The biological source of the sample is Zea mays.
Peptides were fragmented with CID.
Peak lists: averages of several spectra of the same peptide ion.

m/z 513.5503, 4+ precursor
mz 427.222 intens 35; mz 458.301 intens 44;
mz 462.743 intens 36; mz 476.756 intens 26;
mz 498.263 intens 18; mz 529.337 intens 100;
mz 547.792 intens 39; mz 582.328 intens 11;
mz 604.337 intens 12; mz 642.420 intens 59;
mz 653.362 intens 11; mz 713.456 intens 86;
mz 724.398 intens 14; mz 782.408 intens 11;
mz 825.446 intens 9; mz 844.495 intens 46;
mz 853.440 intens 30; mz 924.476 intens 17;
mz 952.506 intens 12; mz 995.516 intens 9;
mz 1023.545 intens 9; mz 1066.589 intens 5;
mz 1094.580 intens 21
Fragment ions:
458.301,y(4)
529.337,y(5)
642.420,y(6)
713.456,y(7)
844.495,y(8)
582.328,b(5)
653.362,b(6)
782.408,b(7)
853.440,b(8)
427.222,b(8)^2+
952.506,b(9)
476.756,b(9)^2+
1023.545,b(10)
1094.580,b(11)
547.792,b(11)^2+
604.337,b(12)^2+
825.446,a(8)
1066.589,a(11)
Possible peptides:
1) RKPEAAEAVAAIMALAAVIR - 0.99
PTMs: none
Elemental formula: C90H159N27O25S
Calculated mass: 2050.1721 Da
Residues the ladder does not order: R1-A5, A17-R20